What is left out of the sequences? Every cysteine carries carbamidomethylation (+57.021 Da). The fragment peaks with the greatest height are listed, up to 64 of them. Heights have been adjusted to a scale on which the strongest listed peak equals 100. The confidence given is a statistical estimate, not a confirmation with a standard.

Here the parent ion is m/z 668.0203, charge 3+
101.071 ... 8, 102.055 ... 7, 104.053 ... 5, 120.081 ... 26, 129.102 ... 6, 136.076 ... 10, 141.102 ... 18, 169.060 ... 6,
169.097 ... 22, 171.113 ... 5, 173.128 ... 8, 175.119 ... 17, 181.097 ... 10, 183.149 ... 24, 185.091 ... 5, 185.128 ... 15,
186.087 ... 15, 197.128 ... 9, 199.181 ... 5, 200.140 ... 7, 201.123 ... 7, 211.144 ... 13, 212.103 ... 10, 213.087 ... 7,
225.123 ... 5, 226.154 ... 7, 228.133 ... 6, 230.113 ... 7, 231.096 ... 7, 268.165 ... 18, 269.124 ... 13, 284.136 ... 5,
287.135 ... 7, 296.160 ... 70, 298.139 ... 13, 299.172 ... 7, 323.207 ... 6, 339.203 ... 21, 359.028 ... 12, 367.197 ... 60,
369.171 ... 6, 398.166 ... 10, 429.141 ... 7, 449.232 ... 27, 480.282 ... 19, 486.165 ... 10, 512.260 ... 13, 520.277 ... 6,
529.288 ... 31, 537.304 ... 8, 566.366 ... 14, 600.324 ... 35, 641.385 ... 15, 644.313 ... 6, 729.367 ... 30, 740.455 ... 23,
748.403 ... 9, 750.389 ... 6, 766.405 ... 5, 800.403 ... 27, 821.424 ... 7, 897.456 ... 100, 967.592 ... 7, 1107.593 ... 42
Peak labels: Imm-Q 101.071, Imm-E 102.055, internal PA-CO 141.102, internal PA 169.097, internal LG 171.113, y1 175.119, internal PL-CO 183.149, internal LA 185.128, internal GQ 186.087, a2 197.128, internal PL 211.144, internal QT-H2O 212.103, internal TE-H2O 213.087, b2 225.123, internal QT 230.113, internal TE 231.096, a3 268.165, internal GQT-H2O 269.124, internal PW 284.136, internal GQT 287.135, b3 296.160, internal PAE 298.139, internal LGQ 299.172, a4 339.203, b4 367.197, y8++ 449.232, b5 480.282, y4-NH3 512.260, b6-NH3 520.277, y4 529.288, b6 537.304, y5 600.324, y6 729.367, b8-H2O 748.403, b8 766.405, y7 800.403, y8 897.456, y10 1107.593
Peptide call: [-17.0265]-QLAALGQTEPLPAEAPWAR (confidence 0.99)
Molecular formula: C91H140N24O27
Backbone bonds with an ion: 13 of 18
Taxon: Homo sapiens
Order not fixed by the main ion series: Q1-L2, Q7-T8, P10-L11, P16-A18

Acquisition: Species: Homo sapiens. Digestion was done with trypsin. Fragmentation method: HCD.